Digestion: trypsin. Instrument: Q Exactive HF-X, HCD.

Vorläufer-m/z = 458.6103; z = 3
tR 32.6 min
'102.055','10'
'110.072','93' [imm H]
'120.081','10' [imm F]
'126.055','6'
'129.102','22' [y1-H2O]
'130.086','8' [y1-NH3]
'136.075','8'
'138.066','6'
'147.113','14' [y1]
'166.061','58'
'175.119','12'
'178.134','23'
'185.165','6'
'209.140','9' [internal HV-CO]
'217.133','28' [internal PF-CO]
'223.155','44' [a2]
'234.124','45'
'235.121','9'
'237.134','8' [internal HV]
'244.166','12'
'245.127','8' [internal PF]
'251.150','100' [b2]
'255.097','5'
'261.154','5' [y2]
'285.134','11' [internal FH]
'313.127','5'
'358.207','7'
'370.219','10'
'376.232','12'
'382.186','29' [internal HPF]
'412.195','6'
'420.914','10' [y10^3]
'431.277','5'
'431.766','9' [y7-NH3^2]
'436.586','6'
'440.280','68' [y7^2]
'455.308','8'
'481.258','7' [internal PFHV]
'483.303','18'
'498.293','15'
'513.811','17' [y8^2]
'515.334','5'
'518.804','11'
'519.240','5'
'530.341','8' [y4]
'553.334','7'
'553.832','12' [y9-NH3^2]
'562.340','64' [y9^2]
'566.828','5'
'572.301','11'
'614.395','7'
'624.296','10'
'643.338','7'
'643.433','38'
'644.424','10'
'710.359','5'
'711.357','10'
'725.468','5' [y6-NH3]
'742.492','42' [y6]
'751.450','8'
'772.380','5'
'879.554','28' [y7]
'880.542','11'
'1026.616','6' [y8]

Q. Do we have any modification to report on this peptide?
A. No modifications to list.

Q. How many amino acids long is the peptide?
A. The peptide has 11 residues.

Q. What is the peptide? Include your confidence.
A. LHPFHVIRINK
Posterior probability: 0.99